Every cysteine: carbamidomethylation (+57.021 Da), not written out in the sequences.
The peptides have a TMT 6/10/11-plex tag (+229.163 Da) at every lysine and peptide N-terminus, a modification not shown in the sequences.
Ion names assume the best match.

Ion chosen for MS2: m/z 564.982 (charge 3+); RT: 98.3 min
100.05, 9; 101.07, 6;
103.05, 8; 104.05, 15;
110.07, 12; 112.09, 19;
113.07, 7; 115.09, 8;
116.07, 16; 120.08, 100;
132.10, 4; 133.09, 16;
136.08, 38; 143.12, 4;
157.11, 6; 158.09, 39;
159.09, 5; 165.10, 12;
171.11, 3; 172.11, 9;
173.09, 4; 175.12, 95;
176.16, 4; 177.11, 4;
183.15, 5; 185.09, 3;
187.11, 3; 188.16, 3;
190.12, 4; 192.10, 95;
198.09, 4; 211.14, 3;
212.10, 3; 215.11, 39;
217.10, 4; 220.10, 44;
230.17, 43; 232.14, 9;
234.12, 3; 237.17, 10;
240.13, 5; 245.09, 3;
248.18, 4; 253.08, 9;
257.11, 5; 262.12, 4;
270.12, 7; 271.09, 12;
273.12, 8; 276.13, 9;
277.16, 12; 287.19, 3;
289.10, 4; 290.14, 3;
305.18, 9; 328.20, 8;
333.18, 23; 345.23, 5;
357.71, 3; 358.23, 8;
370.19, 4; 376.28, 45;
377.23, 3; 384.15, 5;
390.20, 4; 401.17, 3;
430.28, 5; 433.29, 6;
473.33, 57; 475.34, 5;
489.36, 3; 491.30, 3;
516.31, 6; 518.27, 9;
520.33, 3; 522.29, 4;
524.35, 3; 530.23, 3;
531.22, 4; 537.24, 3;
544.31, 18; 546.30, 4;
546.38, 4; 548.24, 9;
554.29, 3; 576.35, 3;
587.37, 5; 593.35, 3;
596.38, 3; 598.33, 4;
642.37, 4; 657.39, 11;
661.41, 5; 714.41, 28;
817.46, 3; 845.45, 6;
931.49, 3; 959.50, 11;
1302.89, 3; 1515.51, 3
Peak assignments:
* 376.28 = y(1)
* 473.33 = y(2)
* 237.17 = y(2)++
* 587.37 = y(3)
* 287.19 = b(1)
* 358.23 = b(2)
* 544.31 = b(3)
* 657.39 = b(4)
* 714.41 = b(5)
* 845.45 = b(6)
* 959.50 = b(7)
* 516.31 = a(3)
* 817.46 = a(6)
* 104.05 = imm(M)
* 120.08 = imm(F)
* 159.09 = imm(W)
* 230.17 = whole tag
Sequence: GAWLGMNFNPK
Chance of being right: 99%
Modifications: only the fixed ones
Molecular formula: C73[13C]8H123N17[15N]2O18S
Matched intensity: 32%
Bonds covered: 10 of 10
Precursor neutral mass: 1691.924 Da
Residues whose order the peaks leave open: none

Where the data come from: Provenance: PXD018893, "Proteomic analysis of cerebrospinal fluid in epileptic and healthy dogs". This one is from Canis lupus familiaris. Experimental condition: material: cerebrospinal fluid. Proteolytic enzyme: trypsin. MS/MS acquired on Q Exactive Plus.